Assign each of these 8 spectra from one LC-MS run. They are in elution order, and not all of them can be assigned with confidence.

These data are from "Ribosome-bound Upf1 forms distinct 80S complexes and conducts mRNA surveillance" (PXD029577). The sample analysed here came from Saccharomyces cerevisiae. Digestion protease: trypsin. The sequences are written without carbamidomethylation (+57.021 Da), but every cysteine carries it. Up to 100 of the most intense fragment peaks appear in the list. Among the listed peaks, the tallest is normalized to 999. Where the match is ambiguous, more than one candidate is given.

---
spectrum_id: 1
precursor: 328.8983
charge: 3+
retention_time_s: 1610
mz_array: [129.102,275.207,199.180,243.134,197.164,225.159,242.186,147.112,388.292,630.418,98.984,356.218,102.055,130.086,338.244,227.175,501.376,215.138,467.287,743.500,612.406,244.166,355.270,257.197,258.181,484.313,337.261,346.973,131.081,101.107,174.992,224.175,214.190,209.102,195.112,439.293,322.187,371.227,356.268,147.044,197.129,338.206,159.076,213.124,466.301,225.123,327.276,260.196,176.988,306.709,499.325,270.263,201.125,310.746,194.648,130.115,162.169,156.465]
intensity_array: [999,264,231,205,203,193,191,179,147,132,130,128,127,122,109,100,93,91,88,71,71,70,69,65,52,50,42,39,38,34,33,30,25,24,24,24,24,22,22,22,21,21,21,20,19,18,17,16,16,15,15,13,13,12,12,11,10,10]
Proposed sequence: KLLELLKK
Assignment confidence: moderate, 70%
Lower-ranked matches: KILEILKK - very weak, 25%
Leucine and isoleucine cannot be told apart here.
Measured neutral mass: 983.673 Da
Explained peaks for the leading candidate: a1 (101.107); E immonium (102.055); y1-H2O (129.102); y1-NH3 (130.086); y1 (147.112); y3++ (194.648); LL-CO internal (199.180); a2 (214.190); LE-CO internal (215.138); b2-H2O (224.175); LE-H2O internal (225.123); b2-NH3 (225.159); LL internal (227.175); b2 (242.186); LE internal (243.134); y2-H2O (257.197); y2-NH3 (258.181); y2 (275.207); y5-H2O++ (306.709); a3 (327.276); b3-H2O (337.261); LLE-H2O internal (338.206); b3-NH3 (338.244); b3 (355.270); LLE internal (356.218); y3 (388.292); b4-H2O (466.301); b4-NH3 (467.287); b4 (484.313); y4 (501.376); y5-H2O (612.406); y5 (630.418); y6 (743.500)

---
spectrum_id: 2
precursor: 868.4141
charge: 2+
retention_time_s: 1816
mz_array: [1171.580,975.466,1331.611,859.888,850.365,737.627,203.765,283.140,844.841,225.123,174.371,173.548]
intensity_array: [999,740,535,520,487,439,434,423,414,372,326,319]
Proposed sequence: QLYCPVHNSYLADR
Assignment confidence: weak, 60%
Lower-ranked matches: anything else - weak, 40%
Measured neutral mass: 1734.814 Da
Explained peaks: b2-NH3 (225.123); precursor-NH3++ (859.888); y8 (975.466); y10 (1171.580); y11 (1331.611)

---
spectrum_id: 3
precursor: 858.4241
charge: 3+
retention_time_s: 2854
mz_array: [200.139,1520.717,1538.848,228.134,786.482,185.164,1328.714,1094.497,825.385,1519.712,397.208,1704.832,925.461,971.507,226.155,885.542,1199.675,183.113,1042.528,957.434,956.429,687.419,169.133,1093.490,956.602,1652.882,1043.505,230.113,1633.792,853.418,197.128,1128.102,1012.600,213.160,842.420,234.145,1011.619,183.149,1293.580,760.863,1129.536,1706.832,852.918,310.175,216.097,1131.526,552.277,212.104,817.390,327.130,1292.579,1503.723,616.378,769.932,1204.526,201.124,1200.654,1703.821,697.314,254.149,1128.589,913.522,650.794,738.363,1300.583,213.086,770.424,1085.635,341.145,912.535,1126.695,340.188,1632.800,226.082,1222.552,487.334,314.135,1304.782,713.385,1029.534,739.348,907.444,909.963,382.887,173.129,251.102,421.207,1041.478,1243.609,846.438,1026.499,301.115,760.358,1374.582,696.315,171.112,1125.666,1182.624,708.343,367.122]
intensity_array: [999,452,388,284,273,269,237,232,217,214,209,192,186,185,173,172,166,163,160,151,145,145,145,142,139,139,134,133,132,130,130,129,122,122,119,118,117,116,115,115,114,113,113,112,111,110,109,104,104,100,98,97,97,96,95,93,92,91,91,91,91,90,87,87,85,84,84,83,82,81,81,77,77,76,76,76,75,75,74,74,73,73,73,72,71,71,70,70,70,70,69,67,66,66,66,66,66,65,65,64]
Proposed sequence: NIGNETQIAIGGLAQHMSWNQYK
Assignment confidence: very strong, 99%
Mods: none | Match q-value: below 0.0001 | Measured neutral mass: 2572.250 Da
Explained peaks: a2 (200.139); b2 (228.134); GNE internal (301.115); y2 (310.175); y3-NH3 (421.207); y4 (552.277); y5 (738.363); b7-H2O (739.348); y13++ (760.358); y13++ iso1 (760.863); y6 (825.385); b8-NH3 (853.418); y7 (956.429); y7 iso1 (957.434); y8 (1093.490); y9-NH3 (1204.526); y10 (1292.579); y10 iso1 (1293.580); y13 (1519.712); y14 (1632.800); y14 iso1 (1633.792); y15 (1703.821)

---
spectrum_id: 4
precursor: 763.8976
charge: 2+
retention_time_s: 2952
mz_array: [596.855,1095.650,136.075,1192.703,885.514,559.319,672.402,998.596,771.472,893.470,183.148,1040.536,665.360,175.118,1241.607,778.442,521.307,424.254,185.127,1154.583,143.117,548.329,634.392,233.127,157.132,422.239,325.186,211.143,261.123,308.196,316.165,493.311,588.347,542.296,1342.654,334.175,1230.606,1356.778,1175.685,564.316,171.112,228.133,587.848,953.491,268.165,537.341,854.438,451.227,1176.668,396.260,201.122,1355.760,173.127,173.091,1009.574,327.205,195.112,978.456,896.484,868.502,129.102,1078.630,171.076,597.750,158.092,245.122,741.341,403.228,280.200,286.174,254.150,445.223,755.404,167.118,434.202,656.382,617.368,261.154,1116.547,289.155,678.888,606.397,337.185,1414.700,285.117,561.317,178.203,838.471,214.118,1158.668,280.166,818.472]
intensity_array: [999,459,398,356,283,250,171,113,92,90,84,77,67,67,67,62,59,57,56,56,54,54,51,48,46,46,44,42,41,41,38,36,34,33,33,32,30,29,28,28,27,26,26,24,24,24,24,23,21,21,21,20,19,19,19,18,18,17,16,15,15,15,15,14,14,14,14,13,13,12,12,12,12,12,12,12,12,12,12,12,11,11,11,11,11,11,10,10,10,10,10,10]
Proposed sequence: LATSNFDITLFER
Assignment confidence: strong, 90%
Mods: none | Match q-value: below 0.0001 | Measured neutral mass: 1525.781 Da
Explained peaks: a2 (157.132); y1-NH3 (158.092); b2-H2O (167.118); y1 (175.118); b2 (185.127); b3-H2O (268.165); b3 (286.174); y3-NH3 (434.202); y3 (451.227); y4 (564.316); y5 (665.360); y6 (778.442); y7 (893.470); y8 (1040.536); y9 (1154.583); y10 (1241.607); y11 (1342.654)

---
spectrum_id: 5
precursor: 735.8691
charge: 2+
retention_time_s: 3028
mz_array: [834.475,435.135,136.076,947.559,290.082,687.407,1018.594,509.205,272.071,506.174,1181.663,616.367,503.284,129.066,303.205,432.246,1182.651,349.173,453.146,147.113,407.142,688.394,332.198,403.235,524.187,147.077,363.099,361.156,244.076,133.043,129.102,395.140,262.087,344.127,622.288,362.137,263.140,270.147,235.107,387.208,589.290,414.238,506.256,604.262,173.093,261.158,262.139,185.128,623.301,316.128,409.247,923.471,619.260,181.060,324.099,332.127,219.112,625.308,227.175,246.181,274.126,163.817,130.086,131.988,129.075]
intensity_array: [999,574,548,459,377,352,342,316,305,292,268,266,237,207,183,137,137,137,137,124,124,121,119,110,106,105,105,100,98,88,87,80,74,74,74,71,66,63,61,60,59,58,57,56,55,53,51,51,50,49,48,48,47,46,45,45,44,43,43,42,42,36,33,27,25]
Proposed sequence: ECYAIFALAEGVK
Assignment confidence: very strong, 99%
Mods: only the fixed ones | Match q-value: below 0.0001 | Measured neutral mass: 1469.724 Da
Explained peaks: y1-H2O (129.102); y1-NH3 (130.086); C(cam) immonium (133.043); Y immonium (136.076); y1 (147.113); AI internal (185.128); FA internal (219.112); YA internal (235.107); y2 (246.181); IF internal (261.158); a2 (262.087); b2-H2O (272.071); b2 (290.082); y3 (303.205); AIF internal (332.198); CYA internal (395.140); AIFA internal (403.235); y4-H2O (414.238); y4 (432.246); b3-H2O (435.135); b3 (453.146); y5 (503.284); b4-H2O (506.174); b4 (524.187); y6 (616.367); b5-H2O (619.260); y7 (687.407); y8 (834.475); y9 (947.559); y10 (1018.594); y11 (1181.663)

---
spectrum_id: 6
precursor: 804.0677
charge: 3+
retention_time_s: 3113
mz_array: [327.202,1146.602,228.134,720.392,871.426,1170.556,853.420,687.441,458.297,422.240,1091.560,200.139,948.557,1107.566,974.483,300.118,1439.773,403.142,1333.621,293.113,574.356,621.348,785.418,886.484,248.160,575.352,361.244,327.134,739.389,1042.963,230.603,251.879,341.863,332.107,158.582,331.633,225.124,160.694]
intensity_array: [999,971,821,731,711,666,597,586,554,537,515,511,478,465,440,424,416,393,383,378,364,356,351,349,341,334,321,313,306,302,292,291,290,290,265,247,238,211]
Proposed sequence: ELIQHYSPSDYENFINVLTK
Assignment confidence: strong, 90%
Mods: none | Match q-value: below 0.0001 | Measured neutral mass: 2409.181 Da
Explained peaks: b2-H2O (225.124); y2 (248.160); PSD internal (300.118); INV internal (327.202); y3 (361.244); y5 (574.356); b5 (621.348); y6 (687.441); b7-H2O (853.420); b7 (871.426); y8 (948.557); b10 (1170.556); b11 (1333.621)

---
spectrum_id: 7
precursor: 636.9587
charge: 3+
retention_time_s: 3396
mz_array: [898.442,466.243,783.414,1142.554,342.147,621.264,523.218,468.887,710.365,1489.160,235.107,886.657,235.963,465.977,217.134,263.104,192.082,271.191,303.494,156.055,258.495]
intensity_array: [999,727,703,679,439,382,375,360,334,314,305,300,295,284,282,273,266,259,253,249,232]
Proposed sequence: FDYPPM(ox)PFDGFLFGSR
Assignment confidence: strong, 90%
Mods: oxidation on M6 | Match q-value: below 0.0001 | Measured neutral mass: 1907.854 Da
Explained peaks: a2 (235.107); b2 (263.104); PPM(ox) internal (342.147); y4 (466.243); b4 (523.218); y7 (783.414); y8 (898.442); y10 (1142.554)

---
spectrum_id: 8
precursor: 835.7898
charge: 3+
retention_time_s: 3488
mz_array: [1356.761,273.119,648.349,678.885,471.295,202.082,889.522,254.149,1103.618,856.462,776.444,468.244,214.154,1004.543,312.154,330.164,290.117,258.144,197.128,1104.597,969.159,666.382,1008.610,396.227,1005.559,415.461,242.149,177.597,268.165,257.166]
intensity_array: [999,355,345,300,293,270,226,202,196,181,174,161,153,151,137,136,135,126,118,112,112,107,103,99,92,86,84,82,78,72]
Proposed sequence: SNALTFLTMGIPGVVDIKPVYNR
Assignment confidence: strong, 90%
Mods: none | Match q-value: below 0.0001 | Measured neutral mass: 2504.348 Da
Explained peaks: PV internal (197.128); b2 (202.082); PGV internal (254.149); GIP internal (268.165); b3 (273.119); TMG internal (290.117); PGVVD internal (468.244); y5 (648.349); y12++ (678.885); y6 (776.444); y7 (889.522); y8 (1004.543); y9 (1103.618); y12 (1356.761)